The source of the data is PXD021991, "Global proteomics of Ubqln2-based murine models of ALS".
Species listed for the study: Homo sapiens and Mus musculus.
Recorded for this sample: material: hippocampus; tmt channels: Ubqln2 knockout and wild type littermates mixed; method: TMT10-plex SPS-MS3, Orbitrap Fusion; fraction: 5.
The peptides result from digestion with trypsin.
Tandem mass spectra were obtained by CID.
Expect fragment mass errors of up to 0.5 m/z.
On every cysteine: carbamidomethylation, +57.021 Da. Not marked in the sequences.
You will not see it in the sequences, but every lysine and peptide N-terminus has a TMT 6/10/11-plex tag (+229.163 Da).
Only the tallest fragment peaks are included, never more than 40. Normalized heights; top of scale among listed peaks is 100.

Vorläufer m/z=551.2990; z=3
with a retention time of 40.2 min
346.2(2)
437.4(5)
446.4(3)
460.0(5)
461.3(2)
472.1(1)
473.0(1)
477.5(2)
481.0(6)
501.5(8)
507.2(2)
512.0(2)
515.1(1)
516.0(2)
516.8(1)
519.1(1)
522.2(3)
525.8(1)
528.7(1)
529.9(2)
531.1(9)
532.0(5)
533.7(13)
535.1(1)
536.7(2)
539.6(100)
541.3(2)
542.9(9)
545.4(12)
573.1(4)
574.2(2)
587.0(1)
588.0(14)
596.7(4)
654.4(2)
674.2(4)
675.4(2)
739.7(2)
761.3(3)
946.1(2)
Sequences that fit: {"ALSTTSTSTINGNR": 0.90}
Mods: only the fixed ones; Molecular formula: C64[13C]4H119N20[15N]O26; Monoisotopic mass: 1650.8740 Da; Matched intensity: 26%; Backbone bonds with an ion: 5 of 13; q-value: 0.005; Organism: Mus musculus
Peak annotations: y_3 at 346.2; y_4 at 460.0; y_5 at 573.1; y_6 at 674.2; y_7 at 761.3; b_7^2+ at 446.4; b_10^2+ at 596.7; b_9-H2O^2+ at 531.1; b_10-H2O^2+ at 588.0; parent-H2O^3+ at 545.4; y_5 isotope at 574.2; y_6 isotope at 675.4